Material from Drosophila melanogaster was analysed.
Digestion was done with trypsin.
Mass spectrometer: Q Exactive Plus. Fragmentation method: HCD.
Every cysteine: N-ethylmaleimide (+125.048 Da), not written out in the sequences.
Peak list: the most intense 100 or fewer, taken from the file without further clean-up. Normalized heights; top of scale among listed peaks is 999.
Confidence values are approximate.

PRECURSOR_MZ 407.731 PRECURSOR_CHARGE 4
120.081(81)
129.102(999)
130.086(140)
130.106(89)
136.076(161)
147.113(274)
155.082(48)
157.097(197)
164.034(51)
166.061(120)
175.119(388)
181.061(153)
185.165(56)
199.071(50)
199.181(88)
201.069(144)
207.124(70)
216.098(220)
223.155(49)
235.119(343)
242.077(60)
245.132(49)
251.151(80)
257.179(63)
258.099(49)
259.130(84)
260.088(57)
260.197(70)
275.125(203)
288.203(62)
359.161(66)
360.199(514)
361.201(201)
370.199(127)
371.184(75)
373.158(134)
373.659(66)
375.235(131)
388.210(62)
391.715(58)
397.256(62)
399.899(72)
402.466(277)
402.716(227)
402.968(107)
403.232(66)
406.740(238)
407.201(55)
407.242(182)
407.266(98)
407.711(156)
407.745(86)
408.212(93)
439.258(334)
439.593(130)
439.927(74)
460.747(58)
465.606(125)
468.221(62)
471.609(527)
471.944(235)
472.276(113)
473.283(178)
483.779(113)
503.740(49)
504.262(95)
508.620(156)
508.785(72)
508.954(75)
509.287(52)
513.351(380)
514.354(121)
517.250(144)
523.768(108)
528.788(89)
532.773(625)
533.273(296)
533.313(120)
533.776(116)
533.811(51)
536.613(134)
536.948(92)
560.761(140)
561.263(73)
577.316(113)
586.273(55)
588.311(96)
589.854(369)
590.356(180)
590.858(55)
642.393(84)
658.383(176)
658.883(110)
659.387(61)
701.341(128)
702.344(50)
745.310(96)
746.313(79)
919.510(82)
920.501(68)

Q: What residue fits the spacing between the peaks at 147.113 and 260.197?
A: Gap: 113.084 | Match: leucine or isoleucine (L/I) | Residue mass: 113.084

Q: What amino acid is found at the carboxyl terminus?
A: Lysine, K.

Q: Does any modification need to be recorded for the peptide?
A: Negative.

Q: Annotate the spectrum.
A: 147.113: y1 +K | 260.197: y2 +I | 397.256: y3 +H | 483.779: y8 2+ | 533.313: y9 2+ +V | 589.854: y10 2+ +L | 658.383: y11 2+ +H | 439.258: y11 3+ | 471.609: y12 3+ +P | 216.098: b2 +SQ | 360.199: b7 2+ | 129.102: y1-H2O | 130.086: y1-NH3 | 199.071: b2-NH3 | 403.232: precursor-H2O 4+ | 407.242: int(HLVG) | 130.106: y1-H2O isotope | 439.593: y11 3+ isotope | 439.927: y11 3+ 2nd isotope | 471.944: y12 3+ isotope | 472.276: y12 3+ 2nd isotope | 533.811: y9 2+ isotope | 590.356: y10 2+ isotope | 590.858: y10 2+ 2nd isotope | 658.883: y11 2+ isotope | 659.387: y11 2+ 2nd isotope

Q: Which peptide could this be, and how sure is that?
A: SQPHLVGIRQDHIK
Estimated confidence: 99%
Other candidates: none found
Probable second peptide in the scan: HHLECLGQR, 3+, precursor 406.53. Ions: 175.119: y1 | 275.125: b2 | 388.210: b3 | 473.283: y4 | 517.250: b4 | 701.341: y5 | 745.310: b5